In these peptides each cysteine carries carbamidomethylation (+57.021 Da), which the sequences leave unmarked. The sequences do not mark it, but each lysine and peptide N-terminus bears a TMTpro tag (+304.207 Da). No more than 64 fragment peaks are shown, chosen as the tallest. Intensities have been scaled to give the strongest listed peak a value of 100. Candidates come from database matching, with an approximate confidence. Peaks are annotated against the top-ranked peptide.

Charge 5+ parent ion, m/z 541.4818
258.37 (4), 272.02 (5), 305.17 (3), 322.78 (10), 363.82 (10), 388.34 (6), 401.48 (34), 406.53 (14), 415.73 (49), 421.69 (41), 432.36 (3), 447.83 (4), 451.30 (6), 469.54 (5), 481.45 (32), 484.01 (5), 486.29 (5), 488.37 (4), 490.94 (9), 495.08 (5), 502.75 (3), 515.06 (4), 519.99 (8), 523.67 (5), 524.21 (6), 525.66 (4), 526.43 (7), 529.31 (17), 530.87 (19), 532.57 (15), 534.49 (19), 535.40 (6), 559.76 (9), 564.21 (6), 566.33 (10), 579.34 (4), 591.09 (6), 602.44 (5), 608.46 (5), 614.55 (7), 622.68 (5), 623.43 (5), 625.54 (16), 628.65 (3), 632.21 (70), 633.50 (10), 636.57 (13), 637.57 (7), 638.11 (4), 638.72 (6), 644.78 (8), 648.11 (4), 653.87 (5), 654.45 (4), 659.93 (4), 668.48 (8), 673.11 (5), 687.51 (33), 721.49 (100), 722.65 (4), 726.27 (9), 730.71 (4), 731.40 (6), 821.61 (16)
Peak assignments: 322.78 (b3 2+); 363.82 (y3 2+); 406.53 (b1); 415.73 (b5 2+); 451.30 (y1); 481.45 (y9 3+); 566.33 (y2); 625.54 (y10 3+); 632.21 (b6 2+); 687.51 (y12 3+); 721.49 (y9 2+); 726.27 (y3)
Rank 1: THTGEKPYACSHCDK [high, 99%]
Mass error: -0.0 ppm
Cleavages seen: 7 of 14
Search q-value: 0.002
Protein: Transcriptional repressor CTCF (Ctcf, Q61164)
Location: 516-530
Protein's organism: Mus musculus
Observed mass: 2702.373 Da

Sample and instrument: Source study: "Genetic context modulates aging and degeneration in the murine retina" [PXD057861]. Species sampled: Mus musculus. Experimental condition: material: retina; mixed conditions: nine mouse strains at 4, 12 and 18 months, both sexes, plus pooled carrier channel. Proteolysis: trypsin. Spectra from Orbitrap Eclipse, fragmentation method CID. Fragment tolerance: 0.5 m/z.